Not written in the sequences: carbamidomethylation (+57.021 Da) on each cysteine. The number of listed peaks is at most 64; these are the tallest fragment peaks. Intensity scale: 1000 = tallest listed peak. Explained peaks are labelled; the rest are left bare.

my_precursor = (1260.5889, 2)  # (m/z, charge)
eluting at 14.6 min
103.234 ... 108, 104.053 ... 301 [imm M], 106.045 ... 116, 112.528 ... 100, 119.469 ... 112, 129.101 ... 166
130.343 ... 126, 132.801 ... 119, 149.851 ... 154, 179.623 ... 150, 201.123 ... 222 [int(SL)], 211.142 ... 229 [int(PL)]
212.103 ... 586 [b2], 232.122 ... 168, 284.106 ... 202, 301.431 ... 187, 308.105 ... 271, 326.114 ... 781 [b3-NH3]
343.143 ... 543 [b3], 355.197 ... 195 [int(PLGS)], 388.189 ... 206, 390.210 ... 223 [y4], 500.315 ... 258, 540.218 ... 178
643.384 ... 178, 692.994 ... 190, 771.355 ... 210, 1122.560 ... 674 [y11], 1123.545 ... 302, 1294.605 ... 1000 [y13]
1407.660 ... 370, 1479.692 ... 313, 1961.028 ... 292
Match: NPMPLGSSEEALGDLACSSLTGASR
How sure: tentative, 60%
Other contenders: none of these (tentative, 40%)
Neutral mass: 2519.163 Da

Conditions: Protein cleavage by trypsin. Data were collected on Orbitrap Fusion Lumos.